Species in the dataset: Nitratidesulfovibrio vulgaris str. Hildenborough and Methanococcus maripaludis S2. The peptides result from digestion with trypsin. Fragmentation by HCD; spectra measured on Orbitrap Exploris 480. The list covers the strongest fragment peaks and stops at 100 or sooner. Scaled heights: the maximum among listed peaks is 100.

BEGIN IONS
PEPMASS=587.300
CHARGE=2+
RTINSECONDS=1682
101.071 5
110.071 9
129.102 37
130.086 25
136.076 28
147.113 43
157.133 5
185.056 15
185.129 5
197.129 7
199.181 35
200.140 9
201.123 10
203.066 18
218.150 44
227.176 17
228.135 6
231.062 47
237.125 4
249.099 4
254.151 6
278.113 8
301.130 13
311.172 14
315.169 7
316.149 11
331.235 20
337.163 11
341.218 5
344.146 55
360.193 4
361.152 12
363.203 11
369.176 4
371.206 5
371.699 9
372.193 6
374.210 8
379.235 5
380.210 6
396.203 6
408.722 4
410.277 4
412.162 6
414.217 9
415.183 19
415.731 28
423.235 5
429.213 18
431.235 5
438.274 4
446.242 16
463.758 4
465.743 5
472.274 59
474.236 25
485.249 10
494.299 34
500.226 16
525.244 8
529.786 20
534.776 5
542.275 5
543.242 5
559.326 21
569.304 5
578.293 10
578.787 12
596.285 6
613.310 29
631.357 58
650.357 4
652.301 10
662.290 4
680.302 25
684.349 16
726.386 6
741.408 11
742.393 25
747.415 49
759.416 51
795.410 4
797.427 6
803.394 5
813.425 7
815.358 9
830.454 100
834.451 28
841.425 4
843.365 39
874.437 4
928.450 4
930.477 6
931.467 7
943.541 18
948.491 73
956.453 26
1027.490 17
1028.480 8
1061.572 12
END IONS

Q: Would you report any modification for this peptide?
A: No, nothing to report.

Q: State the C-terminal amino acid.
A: That is lysine (K).

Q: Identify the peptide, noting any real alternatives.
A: DDLAQHYLAK
Conf.: 99%

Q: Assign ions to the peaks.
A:
mz,ion
830.454,y7
472.274,y8 2+
631.357,y5
344.146,b3
759.416,y6
231.062,b2
218.150,y2
147.113,y1
843.365,b7
129.102,y1-H2O
494.299,y4
136.076,imm(Y)
415.731,y7 2+
956.453,b8
130.086,y1-NH3
742.393,y6-NH3
680.302,b6
331.235,y3
529.786,y9 2+
415.183,b4
943.541,y8
203.066,a2
1027.490,b9
500.226,internal-AQHY
301.130,internal-HY
578.787,prec-NH3 2+
316.149,a3
337.163,internal-AQH
485.249,internal-HYLA
578.293,prec-H2O 2+
201.123,y2-NH3
110.071,imm(H)
414.217,internal-HYL
200.140,y2-H2O
371.699,y6-NH3 2+
813.425,y7-NH3
380.210,y6 2+
542.275,internal-QHYL
185.129,internal-LA
543.242,b5
101.071,imm(Q)
157.133,internal-LA-CO
463.758,y8-NH3 2+
928.450,a8
662.290,b6-H2O

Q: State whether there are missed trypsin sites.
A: None were missed.

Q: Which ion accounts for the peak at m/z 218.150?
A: The ion at m/z 218.150 is y2, corresponding to the last 2 residues (AK), charge 1+.